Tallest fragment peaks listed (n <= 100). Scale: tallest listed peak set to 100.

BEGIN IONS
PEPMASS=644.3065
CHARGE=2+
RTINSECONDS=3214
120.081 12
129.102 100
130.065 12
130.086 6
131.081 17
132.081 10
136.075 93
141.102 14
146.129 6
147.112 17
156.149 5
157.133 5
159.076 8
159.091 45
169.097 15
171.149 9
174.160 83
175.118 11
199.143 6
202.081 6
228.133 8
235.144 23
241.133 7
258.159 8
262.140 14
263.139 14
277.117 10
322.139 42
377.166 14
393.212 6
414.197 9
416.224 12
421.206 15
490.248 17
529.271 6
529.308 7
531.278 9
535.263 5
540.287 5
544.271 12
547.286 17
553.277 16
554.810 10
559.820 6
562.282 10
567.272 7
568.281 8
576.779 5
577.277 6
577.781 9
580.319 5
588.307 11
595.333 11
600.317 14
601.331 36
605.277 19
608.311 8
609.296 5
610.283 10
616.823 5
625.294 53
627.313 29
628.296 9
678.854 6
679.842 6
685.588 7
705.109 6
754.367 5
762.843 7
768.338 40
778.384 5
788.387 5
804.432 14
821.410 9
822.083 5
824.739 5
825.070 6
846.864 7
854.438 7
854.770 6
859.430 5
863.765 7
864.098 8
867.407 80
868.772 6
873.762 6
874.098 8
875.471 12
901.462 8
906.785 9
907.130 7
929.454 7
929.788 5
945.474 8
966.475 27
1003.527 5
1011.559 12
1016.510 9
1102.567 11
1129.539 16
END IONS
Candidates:
- SAYVVYN[Deamidated]LDDK (confidence 0.99)
Theoretical neutral mass: 1286.6030 Da
Precursor error: -3.6 ppm
Intensity explained: 37%
Cleavages seen: 9 of 10
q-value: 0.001
Species: Candida albicans
Precursor neutral mass: 1286.598 Da
Stretches of unproven order: S1-A2
Peak identities:
* 129.102 = y1-H2O
* 130.086 = y1-NH3
* 131.081 = a2
* 136.075 = immonium Y
* 147.112 = y1
* 159.076 = b2
* 262.140 = y2
* 322.139 = b3
* 377.166 = y3
* 393.212 = a4
* 421.206 = b4
* 490.248 = y4
* 605.277 = y5
* 768.338 = y6
* 867.407 = y7
* 966.475 = y8
* 1129.539 = y9

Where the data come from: Derived from Candida albicans. Recorded for this sample: strain: SC5314; material: biofilm-derived extracellular vesicles; medium: RPMI 1640 with HEPES; time: 48 h biofilm growth. Digestion enzyme: trypsin. Acquired on Q Exactive HF.